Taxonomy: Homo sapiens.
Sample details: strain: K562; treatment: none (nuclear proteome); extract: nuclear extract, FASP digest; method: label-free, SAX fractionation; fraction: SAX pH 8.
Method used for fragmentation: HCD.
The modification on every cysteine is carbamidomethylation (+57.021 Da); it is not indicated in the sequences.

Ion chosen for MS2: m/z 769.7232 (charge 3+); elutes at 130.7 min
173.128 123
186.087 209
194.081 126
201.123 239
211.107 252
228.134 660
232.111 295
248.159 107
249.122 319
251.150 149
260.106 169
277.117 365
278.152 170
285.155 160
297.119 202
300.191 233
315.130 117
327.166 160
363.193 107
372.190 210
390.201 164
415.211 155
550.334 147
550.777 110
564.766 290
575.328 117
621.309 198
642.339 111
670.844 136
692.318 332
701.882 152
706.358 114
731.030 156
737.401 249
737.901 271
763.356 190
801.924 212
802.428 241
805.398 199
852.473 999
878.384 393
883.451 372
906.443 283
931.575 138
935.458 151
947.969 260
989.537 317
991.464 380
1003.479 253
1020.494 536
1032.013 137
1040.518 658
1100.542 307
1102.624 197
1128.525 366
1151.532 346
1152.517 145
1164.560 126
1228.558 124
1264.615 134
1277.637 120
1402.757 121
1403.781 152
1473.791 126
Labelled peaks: 278.152 (y2) | 415.211 (y3) | 642.339 (y5) | 852.473 (y7) | 989.537 (y8) | 1102.624 (y9) | 1402.757 (y13) | 701.882 (y13(2+)) | 1473.791 (y14) | 737.401 (y14(2+)) | 801.924 (y15(2+)) | 883.451 (y16(2+)) | 947.969 (y17(2+)) | 1040.518 (y19(2+)) | 228.134 (b2) | 285.155 (b3) | 1003.479 (y18-NH3(2+)) | 1032.013 (y19-NH3(2+)) | 211.107 (b2-NH3) | 186.087 (AGG internal) | 297.119 (GQE-H2O internal) | 300.191 (SVI internal) | 315.130 (GQE internal) | 575.328 (PLNLH internal) | 737.901 (y14(2+) M+1) | 802.428 (y15(2+) M+1)
Possible sequences:
* VQGQEYEAGGSVIHPLNLHMK (firm)
Molecular formula: C101H159N29O31S
Mass error: +0.0 ppm
Share of listed intensity explained: 46%
Organism: Homo sapiens
Observed mass: 2306.148 Da
Residues whose order the peaks leave open: V1-Q2, G9-V12, P15-L16, N17-L18, M20-K21